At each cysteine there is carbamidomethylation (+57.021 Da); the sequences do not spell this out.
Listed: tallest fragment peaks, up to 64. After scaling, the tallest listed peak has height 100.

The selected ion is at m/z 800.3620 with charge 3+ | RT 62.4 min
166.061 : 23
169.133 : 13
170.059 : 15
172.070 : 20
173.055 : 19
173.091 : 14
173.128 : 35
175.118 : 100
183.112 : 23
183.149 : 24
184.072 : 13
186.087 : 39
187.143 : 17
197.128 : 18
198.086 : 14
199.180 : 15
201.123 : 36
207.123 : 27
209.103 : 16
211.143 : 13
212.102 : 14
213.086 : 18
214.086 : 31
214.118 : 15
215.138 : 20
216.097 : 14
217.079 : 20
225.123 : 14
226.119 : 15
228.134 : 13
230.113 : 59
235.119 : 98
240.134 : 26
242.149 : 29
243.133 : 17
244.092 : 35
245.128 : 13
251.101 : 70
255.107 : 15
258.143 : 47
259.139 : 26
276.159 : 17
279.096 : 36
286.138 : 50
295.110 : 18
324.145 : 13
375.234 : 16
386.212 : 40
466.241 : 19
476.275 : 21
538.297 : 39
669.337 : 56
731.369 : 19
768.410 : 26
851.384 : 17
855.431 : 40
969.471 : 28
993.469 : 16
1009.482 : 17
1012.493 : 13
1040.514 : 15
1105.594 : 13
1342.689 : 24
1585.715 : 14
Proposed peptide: DGIFM[+15.9949]PHWNMNANSVMYVTR
Chance of being right: 0.75
Other candidates: DGIFMPHWNM[+15.9949]NANSVMYVTR (confidence 0.25)
These differ only in where the modification sits.
Measured neutral mass: 2398.064 Da
Fragment matches for the leading candidate:
166.061 : 23 = n/a
169.133 : 13 = n/a
170.059 : 15 = n/a
172.070 : 20 = n/a
173.055 : 19 = b2
173.091 : 14 = n/a
173.128 : 35 = n/a
175.118 : 100 = y1
183.112 : 23 = n/a
183.149 : 24 = n/a
184.072 : 13 = n/a
186.087 : 39 = n/a
187.143 : 17 = n/a
197.128 : 18 = n/a
198.086 : 14 = n/a
199.180 : 15 = n/a
201.123 : 36 = n/a
207.123 : 27 = n/a
209.103 : 16 = n/a
211.143 : 13 = n/a
212.102 : 14 = n/a
213.086 : 18 = n/a
214.086 : 31 = n/a
214.118 : 15 = n/a
215.138 : 20 = n/a
216.097 : 14 = n/a
217.079 : 20 = n/a
225.123 : 14 = n/a
226.119 : 15 = n/a
228.134 : 13 = n/a
230.113 : 59 = n/a
235.119 : 98 = n/a
240.134 : 26 = n/a
242.149 : 29 = n/a
243.133 : 17 = n/a
244.092 : 35 = n/a
245.128 : 13 = n/a
251.101 : 70 = n/a
255.107 : 15 = n/a
258.143 : 47 = a3
259.139 : 26 = y2-NH3
276.159 : 17 = n/a
279.096 : 36 = n/a
286.138 : 50 = b3
295.110 : 18 = n/a
324.145 : 13 = n/a
375.234 : 16 = y3
386.212 : 40 = n/a
466.241 : 19 = n/a
476.275 : 21 = n/a
538.297 : 39 = y4
669.337 : 56 = y5
731.369 : 19 = n/a
768.410 : 26 = y6
851.384 : 17 = n/a
855.431 : 40 = y7
969.471 : 28 = y8
993.469 : 16 = n/a
1009.482 : 17 = n/a
1012.493 : 13 = n/a
1040.514 : 15 = y9
1105.594 : 13 = n/a
1342.689 : 24 = n/a
1585.715 : 14 = y13

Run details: The protease used was trypsin. Peptide fragmentation: HCD.